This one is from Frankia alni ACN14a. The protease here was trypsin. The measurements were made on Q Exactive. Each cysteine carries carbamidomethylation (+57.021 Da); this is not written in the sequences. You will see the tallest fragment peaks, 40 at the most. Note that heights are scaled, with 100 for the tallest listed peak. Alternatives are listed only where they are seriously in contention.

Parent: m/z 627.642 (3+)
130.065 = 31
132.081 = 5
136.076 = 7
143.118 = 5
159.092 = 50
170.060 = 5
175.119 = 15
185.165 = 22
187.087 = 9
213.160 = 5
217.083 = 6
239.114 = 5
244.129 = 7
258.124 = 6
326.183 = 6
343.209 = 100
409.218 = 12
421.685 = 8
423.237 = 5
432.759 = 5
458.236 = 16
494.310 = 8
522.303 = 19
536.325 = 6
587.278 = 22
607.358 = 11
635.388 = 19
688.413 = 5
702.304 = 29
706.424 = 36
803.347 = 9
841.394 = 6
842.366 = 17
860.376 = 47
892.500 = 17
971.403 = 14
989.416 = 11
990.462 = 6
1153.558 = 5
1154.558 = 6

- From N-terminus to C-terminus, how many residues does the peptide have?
  Length: 17 residues.

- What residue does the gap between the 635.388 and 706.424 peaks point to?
  The gap is 71.036, which matches alanine (A), residue mass 71.037.

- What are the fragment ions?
  175.119 -> y1, 343.209 -> y3, 458.236 -> y4, 587.278 -> y5, 702.304 -> y6, 803.347 -> y7, 860.376 -> y8, 989.416 -> y9, 409.218 -> b4, 522.303 -> b5, 635.388 -> b6, 706.424 -> b7, 892.500 -> b8, 326.183 -> y3-NH3, 842.366 -> y8-H2O, 421.685 -> y8-H2O(2+), 971.403 -> y9-H2O, 688.413 -> b7-H2O, 143.118 -> a2, 494.310 -> a5, 217.083 -> int. TD, 239.114 -> int. TH, 258.124 -> int. AW, 423.237 -> int. ATHI, 159.092 -> immonium W

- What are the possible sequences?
  VATHILAWEGTDEDPAR
Probability: 99%

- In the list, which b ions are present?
  b4, b5, b6, b7 and b8.